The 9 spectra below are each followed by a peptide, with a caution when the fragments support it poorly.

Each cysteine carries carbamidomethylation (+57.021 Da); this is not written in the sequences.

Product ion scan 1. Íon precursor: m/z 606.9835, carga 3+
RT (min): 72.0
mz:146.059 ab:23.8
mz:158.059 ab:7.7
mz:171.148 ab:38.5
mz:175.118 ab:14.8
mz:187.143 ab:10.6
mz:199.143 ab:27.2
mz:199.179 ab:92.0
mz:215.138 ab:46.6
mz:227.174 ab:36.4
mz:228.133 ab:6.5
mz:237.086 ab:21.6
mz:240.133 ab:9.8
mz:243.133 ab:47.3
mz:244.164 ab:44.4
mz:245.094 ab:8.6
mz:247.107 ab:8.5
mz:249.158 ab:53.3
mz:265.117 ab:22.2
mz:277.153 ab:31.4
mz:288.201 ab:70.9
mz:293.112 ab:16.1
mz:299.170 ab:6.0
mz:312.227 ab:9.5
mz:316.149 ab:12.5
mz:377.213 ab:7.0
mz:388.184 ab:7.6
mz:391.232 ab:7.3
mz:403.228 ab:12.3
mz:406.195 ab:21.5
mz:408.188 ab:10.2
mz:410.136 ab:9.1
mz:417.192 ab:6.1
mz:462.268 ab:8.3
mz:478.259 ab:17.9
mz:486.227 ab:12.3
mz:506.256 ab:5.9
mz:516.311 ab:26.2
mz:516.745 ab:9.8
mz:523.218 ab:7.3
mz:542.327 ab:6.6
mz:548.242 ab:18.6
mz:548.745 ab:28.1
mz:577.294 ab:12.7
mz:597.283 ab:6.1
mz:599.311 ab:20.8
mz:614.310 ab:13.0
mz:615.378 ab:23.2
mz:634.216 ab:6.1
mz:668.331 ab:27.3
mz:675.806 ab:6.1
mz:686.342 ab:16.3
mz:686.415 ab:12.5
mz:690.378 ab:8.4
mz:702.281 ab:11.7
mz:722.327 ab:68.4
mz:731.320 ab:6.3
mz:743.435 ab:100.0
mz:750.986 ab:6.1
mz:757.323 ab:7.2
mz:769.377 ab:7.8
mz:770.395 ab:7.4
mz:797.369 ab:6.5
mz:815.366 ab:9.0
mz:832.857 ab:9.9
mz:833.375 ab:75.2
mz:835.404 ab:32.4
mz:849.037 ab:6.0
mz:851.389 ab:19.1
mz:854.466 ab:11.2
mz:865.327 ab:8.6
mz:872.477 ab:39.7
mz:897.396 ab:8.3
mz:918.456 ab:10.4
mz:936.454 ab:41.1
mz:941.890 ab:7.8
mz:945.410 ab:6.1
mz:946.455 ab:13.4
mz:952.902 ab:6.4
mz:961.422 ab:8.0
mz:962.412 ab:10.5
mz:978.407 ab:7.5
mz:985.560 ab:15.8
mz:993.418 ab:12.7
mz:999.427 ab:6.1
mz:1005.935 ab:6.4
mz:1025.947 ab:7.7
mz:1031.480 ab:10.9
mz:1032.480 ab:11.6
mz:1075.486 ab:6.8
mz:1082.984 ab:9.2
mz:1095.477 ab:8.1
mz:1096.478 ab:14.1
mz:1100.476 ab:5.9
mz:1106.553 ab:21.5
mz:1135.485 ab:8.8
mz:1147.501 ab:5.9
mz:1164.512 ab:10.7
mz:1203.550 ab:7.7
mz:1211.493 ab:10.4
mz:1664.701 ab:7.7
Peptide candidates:
1) SDILNAVGITLDETTTR	0.90
Share of listed intensity explained: 14% | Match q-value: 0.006 | Residues whose order the peaks leave open: S1-I3, L4-A6, D12-E13
Fragment ions:
- y1, 175.118
- b3, 316.149
- y3, 377.213
- y4, 478.259
- b6-NH3, 597.283
- b6, 614.310
- y6, 722.327
- b8, 770.395
- y7, 835.404
- y8-H2O, 918.456
- y8, 936.454
- y10, 1106.553
Probable second peptide in the scan: ERAEISM[Oxidation]LEGAVLDIR (3+), giving y2 288.201, y3 403.228, b4 486.227, y4 516.311, b5 599.311, y5 615.378, b6 686.342, y6 686.415, y7 743.435, b7 833.375, y8 872.477, b8 946.455, y9 985.560

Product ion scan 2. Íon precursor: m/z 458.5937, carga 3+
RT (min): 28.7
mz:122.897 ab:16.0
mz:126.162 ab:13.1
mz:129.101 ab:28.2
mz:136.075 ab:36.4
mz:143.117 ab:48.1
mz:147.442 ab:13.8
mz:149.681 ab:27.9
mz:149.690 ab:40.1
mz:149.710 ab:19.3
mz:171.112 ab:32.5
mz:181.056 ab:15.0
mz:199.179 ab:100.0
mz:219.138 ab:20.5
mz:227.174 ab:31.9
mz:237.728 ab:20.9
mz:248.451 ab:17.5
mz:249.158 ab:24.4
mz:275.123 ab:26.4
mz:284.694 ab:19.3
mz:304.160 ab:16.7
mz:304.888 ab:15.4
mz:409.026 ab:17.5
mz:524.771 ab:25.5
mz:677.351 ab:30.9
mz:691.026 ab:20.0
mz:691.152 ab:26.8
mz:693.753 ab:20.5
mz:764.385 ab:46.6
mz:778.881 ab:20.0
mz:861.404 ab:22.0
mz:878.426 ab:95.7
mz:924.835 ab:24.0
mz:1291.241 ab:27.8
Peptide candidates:
1) LIVAVNSDASTKR	0.90
Share of listed intensity explained: 37% | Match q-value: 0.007 | Residues whose order the peaks leave open: A4-V5, D8-R13
Fragment ions:
- a2, 199.179
- b2, 227.174
- y10++, 524.771
- y6, 677.351
- y7, 764.385
- y8-NH3, 861.404
- y8, 878.426

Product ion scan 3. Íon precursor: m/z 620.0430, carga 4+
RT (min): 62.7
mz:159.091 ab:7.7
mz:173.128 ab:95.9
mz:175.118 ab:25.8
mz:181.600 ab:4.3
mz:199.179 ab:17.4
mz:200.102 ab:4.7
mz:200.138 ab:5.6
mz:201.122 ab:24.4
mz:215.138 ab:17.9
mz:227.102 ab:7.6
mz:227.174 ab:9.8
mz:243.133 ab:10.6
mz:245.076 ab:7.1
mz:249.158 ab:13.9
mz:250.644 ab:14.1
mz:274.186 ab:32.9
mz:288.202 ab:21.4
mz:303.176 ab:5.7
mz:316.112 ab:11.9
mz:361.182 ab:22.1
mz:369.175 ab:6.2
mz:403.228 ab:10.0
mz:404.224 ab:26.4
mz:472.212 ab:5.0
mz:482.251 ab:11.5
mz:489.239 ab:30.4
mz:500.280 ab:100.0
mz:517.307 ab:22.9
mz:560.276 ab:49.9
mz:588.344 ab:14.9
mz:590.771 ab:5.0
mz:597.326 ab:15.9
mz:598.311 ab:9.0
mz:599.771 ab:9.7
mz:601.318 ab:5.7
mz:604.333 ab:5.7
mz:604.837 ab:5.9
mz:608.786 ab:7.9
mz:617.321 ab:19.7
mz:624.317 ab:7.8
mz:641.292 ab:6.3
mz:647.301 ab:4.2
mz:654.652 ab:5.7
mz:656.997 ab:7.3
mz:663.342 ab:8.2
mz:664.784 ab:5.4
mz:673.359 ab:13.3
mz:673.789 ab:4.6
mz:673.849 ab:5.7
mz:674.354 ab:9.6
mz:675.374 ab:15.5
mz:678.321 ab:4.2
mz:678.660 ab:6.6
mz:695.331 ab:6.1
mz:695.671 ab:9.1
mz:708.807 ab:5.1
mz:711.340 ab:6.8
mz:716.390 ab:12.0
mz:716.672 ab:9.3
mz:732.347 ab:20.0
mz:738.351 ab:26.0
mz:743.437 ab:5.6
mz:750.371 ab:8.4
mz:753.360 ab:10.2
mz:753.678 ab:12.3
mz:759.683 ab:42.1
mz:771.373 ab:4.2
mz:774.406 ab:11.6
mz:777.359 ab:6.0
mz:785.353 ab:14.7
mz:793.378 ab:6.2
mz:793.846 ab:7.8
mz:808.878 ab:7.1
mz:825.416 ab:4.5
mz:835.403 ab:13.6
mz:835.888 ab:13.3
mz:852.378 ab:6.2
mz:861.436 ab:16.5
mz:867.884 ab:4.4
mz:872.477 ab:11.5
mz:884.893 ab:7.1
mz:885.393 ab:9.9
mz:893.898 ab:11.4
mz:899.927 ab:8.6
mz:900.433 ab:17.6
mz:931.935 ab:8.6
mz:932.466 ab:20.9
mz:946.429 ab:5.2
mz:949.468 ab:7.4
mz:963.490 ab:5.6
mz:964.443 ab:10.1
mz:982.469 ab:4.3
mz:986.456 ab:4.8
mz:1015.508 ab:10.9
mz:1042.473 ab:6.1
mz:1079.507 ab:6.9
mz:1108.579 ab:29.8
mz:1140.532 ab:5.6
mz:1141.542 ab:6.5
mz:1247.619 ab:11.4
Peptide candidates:
1) TVEDAVKEM[Oxidation]LEHM[Oxidation]ASTLAQGER	0.99
Share of listed intensity explained: 35% | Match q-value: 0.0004 | Residues whose order the peaks leave open: T1-V2, E8-E11, G20-E21
Fragment ions:
- a2, 173.128
- y1, 175.118
- b2, 201.122
- int. EDA, 316.112
- y3, 361.182
- y4-NH3, 472.212
- y4, 489.239
- y5, 560.276
- y11++, 608.786
- y17+++, 654.652
- y6, 673.359
- y18+++, 678.321
- y18+++ iso1, 678.660
- y19+++, 716.672
- y20+++, 759.683
- y7, 774.406
- y15-CH4SO++, 835.888
- b15++, 852.378
- y8, 861.436
- y15++, 867.884
- b16-H2O++, 893.898
- y16++, 931.935
- y9, 932.466
- b18-NH3++, 986.456
- y10-CH4SO, 1015.508
- y10, 1079.507

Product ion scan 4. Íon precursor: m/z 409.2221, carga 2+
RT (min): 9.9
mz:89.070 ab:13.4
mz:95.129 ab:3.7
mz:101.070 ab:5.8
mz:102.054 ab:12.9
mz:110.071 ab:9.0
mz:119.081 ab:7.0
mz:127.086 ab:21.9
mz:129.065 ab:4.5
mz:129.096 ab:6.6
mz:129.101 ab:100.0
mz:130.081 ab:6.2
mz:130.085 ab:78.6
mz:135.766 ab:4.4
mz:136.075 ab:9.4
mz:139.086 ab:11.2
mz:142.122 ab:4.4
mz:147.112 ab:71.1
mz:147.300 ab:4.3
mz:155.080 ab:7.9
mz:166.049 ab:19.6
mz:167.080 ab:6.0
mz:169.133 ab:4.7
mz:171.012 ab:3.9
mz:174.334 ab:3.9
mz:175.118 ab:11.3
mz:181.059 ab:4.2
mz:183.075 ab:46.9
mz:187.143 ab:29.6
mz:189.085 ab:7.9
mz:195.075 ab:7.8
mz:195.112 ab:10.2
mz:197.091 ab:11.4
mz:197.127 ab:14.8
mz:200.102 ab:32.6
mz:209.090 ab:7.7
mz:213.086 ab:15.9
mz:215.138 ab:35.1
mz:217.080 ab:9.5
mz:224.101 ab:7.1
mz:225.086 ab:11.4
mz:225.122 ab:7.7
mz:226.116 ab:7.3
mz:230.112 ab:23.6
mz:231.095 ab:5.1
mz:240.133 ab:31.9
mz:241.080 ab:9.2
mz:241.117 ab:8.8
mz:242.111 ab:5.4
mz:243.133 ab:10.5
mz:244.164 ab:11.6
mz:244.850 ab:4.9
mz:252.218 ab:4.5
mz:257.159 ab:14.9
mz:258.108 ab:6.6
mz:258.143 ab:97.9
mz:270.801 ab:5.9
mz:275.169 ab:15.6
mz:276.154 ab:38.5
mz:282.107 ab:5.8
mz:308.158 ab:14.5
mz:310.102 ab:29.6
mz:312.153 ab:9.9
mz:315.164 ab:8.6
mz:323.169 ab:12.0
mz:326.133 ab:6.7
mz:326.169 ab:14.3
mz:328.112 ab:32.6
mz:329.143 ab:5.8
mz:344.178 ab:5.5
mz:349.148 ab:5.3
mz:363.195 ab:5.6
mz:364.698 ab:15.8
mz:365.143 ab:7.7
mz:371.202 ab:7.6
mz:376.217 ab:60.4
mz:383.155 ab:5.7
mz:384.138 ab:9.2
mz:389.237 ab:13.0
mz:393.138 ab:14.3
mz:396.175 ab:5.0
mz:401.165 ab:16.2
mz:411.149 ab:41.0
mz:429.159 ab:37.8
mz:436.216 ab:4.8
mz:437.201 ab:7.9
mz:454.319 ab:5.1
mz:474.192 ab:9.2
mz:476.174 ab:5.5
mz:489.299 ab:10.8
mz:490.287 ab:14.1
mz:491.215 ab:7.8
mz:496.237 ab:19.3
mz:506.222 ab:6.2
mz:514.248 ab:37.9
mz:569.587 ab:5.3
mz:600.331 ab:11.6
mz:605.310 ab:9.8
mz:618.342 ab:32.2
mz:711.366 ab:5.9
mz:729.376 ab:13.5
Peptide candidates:
1) AQEITQK	0.75
Fragment ions:
- Q immonium, 101.070
- E immonium, 102.054
- y1-H2O, 129.101
- y1-NH3, 130.085
- y1, 147.112
- b2-NH3, 183.075
- b2, 200.102
- y2-H2O, 257.159
- y2-NH3, 258.143
- y2, 275.169
- int. EIT-H2O, 326.169
- b3, 329.143
- int. EIT, 344.178
- y6-H2O++, 364.698
- y3, 376.217
- y4, 489.299
- y5-H2O, 600.331
- y5, 618.342
- y6-NH3, 729.376

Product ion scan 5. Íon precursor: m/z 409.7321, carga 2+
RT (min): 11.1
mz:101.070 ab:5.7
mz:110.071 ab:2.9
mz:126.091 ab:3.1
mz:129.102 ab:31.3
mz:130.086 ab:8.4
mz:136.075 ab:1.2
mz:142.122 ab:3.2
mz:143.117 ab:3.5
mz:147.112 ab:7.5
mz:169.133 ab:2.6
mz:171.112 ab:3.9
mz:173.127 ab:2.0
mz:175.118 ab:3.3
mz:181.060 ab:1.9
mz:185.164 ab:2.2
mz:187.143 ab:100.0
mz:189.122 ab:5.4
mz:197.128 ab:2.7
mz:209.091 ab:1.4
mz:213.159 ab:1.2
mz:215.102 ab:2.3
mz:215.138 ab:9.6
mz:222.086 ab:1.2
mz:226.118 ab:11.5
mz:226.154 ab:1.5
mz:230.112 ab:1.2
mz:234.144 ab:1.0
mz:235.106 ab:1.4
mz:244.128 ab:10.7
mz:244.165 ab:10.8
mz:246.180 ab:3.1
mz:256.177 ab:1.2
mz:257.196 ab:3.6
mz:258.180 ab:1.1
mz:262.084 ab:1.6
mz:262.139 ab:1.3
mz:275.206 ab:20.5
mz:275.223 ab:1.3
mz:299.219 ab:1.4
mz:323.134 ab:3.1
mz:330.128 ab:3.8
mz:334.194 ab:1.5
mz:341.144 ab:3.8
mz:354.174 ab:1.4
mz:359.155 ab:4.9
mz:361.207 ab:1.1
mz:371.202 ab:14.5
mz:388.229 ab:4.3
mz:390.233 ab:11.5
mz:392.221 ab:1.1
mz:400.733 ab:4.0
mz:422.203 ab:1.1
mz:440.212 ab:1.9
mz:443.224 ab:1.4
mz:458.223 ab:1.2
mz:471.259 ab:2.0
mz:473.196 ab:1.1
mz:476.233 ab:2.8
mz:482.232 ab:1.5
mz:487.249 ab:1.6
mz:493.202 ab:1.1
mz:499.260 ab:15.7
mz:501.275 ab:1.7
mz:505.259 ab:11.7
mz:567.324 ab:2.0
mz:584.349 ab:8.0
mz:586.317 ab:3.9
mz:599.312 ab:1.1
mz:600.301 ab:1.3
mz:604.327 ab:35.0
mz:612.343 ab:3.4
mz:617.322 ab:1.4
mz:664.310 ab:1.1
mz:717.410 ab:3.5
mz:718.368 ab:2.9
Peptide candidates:
1) TIVDDKK	0.98
Share of listed intensity explained: 63% | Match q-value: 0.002 | Residues whose order the peaks leave open: none
Fragment ions:
- y1-H2O, 129.102
- y1-NH3, 130.086
- y1, 147.112
- int. IV-CO, 185.164
- a2, 187.143
- b2-H2O, 197.128
- int. IV, 213.159
- int. VD, 215.102
- b2, 215.138
- y4-H2O++, 244.128
- y2-H2O, 257.196
- y2-NH3, 258.180
- y2, 275.206
- int. VDD, 330.128
- int. DDK, 359.155
- y3, 390.233
- int. VDDK, 458.223
- y4-H2O, 487.249
- y4, 505.259
- y5-H2O, 586.317
- y5, 604.327
- y6, 717.410

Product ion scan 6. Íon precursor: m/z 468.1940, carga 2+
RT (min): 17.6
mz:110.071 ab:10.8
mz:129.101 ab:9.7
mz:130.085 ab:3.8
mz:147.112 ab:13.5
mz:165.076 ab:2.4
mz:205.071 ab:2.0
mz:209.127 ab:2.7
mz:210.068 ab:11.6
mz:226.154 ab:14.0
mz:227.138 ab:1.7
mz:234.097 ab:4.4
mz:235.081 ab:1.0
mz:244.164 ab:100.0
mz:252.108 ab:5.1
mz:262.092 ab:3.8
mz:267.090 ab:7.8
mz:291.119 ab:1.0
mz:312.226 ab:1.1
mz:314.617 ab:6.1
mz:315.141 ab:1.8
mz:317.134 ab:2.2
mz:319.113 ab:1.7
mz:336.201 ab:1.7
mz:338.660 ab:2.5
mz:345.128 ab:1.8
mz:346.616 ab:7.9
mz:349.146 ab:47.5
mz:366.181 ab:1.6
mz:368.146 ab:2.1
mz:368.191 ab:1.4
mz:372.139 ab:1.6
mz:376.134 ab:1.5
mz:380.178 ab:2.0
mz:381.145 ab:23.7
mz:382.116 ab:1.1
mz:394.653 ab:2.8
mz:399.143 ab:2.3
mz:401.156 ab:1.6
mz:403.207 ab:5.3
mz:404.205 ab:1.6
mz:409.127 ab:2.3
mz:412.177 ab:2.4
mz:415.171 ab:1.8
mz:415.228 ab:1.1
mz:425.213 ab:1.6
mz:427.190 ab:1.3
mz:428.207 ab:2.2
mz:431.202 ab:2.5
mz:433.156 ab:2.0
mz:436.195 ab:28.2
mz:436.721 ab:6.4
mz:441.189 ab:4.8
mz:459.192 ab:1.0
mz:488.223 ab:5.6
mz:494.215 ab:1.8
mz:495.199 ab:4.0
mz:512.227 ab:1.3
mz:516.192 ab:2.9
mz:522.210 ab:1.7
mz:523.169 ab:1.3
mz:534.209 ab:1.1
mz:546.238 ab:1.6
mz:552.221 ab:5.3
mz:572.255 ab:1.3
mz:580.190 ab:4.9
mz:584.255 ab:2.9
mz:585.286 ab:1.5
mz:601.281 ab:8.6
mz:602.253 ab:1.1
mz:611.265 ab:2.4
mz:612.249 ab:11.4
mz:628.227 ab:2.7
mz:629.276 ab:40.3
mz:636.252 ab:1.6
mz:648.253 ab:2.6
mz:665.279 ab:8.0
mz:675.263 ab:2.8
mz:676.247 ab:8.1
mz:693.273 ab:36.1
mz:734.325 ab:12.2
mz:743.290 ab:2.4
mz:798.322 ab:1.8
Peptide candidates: unknown

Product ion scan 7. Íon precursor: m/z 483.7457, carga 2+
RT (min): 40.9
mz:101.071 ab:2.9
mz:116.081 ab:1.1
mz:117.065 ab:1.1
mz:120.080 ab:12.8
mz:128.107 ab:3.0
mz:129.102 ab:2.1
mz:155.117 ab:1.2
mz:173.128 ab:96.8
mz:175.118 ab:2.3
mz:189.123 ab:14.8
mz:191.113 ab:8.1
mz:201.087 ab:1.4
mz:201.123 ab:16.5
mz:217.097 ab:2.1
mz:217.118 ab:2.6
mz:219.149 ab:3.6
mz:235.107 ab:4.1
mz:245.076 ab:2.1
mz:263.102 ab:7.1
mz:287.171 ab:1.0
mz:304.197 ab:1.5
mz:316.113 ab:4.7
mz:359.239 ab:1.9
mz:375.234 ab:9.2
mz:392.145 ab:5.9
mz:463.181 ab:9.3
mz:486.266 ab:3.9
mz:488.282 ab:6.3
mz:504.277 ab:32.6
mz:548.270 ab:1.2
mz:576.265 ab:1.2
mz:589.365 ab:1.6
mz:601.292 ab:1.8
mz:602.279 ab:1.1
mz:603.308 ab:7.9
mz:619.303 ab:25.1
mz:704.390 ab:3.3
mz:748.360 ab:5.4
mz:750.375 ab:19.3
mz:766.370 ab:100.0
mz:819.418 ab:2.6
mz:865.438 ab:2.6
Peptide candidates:
1) FDDSTLIR	0.75
Fragment ions:
- F immonium, 120.080
- y1, 175.118
- a2, 235.107
- b2, 263.102
- y5, 589.365
- y6, 704.390
- y7, 819.418

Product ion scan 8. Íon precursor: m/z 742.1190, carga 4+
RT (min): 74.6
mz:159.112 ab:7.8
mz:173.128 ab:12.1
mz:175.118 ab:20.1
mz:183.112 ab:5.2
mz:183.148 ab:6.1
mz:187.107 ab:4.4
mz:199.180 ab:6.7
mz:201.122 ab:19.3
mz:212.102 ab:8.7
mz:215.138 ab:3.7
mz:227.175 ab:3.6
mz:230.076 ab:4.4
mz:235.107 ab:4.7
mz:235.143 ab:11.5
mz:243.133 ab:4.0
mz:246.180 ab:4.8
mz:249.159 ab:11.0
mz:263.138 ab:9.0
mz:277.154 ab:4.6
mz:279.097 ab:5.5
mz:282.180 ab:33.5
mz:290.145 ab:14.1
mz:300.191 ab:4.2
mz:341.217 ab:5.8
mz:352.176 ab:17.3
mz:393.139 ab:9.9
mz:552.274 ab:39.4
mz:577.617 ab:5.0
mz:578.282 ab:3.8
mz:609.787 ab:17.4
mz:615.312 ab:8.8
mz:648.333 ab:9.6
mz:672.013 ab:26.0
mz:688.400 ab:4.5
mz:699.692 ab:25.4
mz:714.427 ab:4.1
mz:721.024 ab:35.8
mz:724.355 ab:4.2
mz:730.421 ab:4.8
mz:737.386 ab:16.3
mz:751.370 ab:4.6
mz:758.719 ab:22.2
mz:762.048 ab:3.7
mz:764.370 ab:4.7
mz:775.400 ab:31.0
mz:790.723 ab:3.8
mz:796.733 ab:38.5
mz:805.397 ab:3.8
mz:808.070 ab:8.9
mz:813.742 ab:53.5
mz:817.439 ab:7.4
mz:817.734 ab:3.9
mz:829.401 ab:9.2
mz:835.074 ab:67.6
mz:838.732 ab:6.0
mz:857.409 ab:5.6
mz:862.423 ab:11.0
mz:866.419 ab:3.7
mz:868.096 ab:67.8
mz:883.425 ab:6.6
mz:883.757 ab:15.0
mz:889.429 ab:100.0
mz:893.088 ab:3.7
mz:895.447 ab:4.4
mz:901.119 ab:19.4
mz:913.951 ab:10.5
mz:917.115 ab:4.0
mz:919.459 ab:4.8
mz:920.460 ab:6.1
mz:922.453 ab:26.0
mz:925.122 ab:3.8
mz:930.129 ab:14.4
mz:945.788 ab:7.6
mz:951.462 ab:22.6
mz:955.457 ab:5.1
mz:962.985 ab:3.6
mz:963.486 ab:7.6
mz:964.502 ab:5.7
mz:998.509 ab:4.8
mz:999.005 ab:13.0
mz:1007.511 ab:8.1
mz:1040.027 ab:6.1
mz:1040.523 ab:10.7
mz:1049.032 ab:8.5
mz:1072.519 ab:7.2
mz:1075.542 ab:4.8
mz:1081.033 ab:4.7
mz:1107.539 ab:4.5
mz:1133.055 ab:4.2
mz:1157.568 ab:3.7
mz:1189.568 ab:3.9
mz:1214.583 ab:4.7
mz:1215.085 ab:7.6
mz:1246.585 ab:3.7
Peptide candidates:
1) LSVYDNLM[Oxidation]AVLQIRDDLSAEQREDR	0.99
Share of listed intensity explained: 56% | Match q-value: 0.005 | Residues whose order the peaks leave open: Q12-D15, L17-E20, Q21-E23
Fragment ions:
- int. SV-CO, 159.112
- a2, 173.128
- y1, 175.118
- b2-H2O, 183.112
- int. SV, 187.107
- b2, 201.122
- int. DN, 230.076
- int. VY-CO, 235.143
- int. VY, 263.138
- int. YD, 279.097
- b3-H2O, 282.180
- y2, 290.145
- b3, 300.191
- int. VLQ, 341.217
- y5++, 352.176
- int. YDN, 393.139
- y9++, 552.274
- y14+++, 577.617
- b5, 578.282
- y10++, 609.787
- y15+++, 615.312
- y16+++, 648.333
- y17+++, 672.013
- y18+++, 721.024
- y19+++, 758.719
- y20+++, 796.733
- y21+++, 835.074
- y14-NH3++, 857.409
- y22+++, 889.429
- y15-NH3++, 913.951
- y24+++, 951.462
- y16-H2O++, 962.985
- y16-NH3++, 963.486
- y17-H2O++, 998.509
- y17-NH3++, 999.005
- y17++, 1007.511
- y18-CH4SO++, 1049.032
- y18-NH3++, 1072.519
- y18++, 1081.033

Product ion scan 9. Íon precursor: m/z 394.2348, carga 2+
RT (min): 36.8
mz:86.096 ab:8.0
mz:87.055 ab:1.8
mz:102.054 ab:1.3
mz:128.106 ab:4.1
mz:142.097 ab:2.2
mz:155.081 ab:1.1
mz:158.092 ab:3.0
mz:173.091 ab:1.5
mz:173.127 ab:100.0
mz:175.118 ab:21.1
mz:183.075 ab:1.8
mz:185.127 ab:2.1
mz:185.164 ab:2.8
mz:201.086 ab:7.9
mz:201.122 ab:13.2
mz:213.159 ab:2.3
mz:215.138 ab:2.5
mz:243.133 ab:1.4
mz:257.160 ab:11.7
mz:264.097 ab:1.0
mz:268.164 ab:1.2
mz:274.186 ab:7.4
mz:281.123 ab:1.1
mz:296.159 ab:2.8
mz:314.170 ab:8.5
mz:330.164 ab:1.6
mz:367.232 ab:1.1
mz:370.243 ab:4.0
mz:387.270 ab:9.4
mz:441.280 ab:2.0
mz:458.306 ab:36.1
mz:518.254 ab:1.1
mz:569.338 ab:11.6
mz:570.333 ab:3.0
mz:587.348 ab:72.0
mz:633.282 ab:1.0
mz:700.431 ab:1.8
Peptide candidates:
1) SLEALVR	0.98
Share of listed intensity explained: 95% | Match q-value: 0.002 | Residues whose order the peaks leave open: none
Fragment ions:
- L/I immonium, 86.096
- E immonium, 102.054
- y1-NH3, 158.092
- int. EA-CO, 173.091
- a2, 173.127
- y1, 175.118
- int. EA-H2O, 183.075
- int. AL, 185.127
- int. LV-CO, 185.164
- int. EA, 201.086
- b2, 201.122
- int. LV, 213.159
- int. LE-CO, 215.138
- int. LE, 243.133
- y2-NH3, 257.160
- y2, 274.186
- int. LEA-H2O, 296.159
- int. LEA, 314.170
- b3, 330.164
- y3-NH3, 370.243
- y3, 387.270
- y4-NH3, 441.280
- y4, 458.306
- y5-H2O, 569.338
- y5, 587.348
- y6, 700.431

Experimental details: Digestion protease: trypsin. Instrument and fragmentation method: Orbitrap Fusion Lumos, HCD.